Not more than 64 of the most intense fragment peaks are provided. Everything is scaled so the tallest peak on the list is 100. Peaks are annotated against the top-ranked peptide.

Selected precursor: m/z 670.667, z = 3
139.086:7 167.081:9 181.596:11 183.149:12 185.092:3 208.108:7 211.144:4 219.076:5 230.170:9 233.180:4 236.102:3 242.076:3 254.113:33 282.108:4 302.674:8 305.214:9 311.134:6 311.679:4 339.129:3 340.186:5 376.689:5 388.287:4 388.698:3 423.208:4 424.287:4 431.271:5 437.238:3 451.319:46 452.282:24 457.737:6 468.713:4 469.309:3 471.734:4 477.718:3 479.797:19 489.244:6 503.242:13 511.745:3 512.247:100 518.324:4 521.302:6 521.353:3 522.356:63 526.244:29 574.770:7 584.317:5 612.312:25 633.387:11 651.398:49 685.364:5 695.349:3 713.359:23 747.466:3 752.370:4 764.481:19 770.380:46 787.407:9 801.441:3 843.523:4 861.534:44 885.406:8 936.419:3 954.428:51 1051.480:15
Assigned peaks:
451.32  y1 +K[TMTpro]
522.36  y2 +A
651.40  y3 +E
764.48  y4 +L
861.53  y5 +P
431.27  y5++
479.80  y6++ +P
452.28  b1 +[TMTpro]-F
612.31  b2 +C[Carbamidomethyl]
713.36  b3 +T
770.38  b4 +G
885.41  b5 +D
633.39  y3-H2O
843.52  y5-H2O
695.35  b3-H2O
752.37  b4-H2O
954.43  b6-H3PO4
1051.48  b7-H3PO4
424.29  a1
584.32  a2
685.36  a3
183.15  internal PL-CO
211.14  internal PL
340.19  internal PLE
437.24  internal PPLE
305.21  cleaved tag
Candidates:
  [TMTpro]-FC[Carbamidomethyl]TGDS[Phospho]PPLEAK[TMTpro], 99%
Modified residues: a TMTpro tag on the N-terminus, carbamidomethylation on C2, phosphorylation on S6 and a TMTpro tag on K12
Chemical formula: C73[13C]14H139N16[15N]4O29PS
Intensity explained: 59%
Bond coverage: 11 of 11
Organism: Mus musculus
Neutral mass: 2008.979 Da

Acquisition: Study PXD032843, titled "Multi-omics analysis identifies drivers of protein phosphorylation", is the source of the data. The material is from Mus musculus. Protein digestion was performed with trypsin. Fragment ions were generated by HCD.